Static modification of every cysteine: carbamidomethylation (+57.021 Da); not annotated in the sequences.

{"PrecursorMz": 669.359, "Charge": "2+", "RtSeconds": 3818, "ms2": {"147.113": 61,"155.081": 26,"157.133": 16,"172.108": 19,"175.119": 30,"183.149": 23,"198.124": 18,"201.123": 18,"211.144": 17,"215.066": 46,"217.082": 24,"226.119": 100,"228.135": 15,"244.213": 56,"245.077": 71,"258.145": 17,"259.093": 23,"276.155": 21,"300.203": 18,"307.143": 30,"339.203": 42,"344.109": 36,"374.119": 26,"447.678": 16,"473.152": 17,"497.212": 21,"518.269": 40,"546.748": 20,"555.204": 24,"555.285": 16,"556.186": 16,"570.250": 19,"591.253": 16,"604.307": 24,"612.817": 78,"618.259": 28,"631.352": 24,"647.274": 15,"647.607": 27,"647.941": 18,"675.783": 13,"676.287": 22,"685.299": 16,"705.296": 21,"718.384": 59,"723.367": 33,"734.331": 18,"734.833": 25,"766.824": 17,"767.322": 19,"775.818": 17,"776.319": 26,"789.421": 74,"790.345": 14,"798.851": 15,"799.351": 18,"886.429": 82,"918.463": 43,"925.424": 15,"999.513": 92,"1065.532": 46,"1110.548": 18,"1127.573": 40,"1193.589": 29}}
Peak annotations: 147.113 (y1 +K); 276.155 (y2 +E); 723.367 (y6); 886.429 (y7 +Y); 999.513 (y8 +I); 1127.573 (y9 +Q); 612.817 (y10^2+ +P); 211.144 (b2 +IP); 339.203 (b3 +Q); 258.145 (y2-18); 1110.548 (y9-17); 555.285 (y9-18^2+); 604.307 (y10-17^2+); 183.149 (a2)
Match: IPQIYSNFVEK (confident)
Modified residues: none
Formula: C63H96N14O18
Intensity explained: 29%
Bonds covered: 7 of 10
Protein: Mannose-P-dolichol utilization defect 1 protein homolog (EHI_035970, C4M7F6)
Residues: 136-146
Precursor neutral mass: 1336.703 Da
Probably mixed in: QADEELKQFEASLNTQR [z=3] - 175.119 (y1); 518.269 (y4); 631.352 (y5); 718.384 (y6); 789.421 (y7); 918.463 (y8); 1065.532 (y9); 1193.589 (y10)

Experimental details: Organism: Entamoeba histolytica HM-1:IMSS. Recorded for this sample: strain: HM-1:IMSS; material: trophozoites; genotype: HA-EhRacM overexpression; treatment: DSP crosslinking; medium: BIS medium; extract: anti-HA co-immunoprecipitation eluate. Enzyme: trypsin. Data acquired on Orbitrap Fusion Lumos.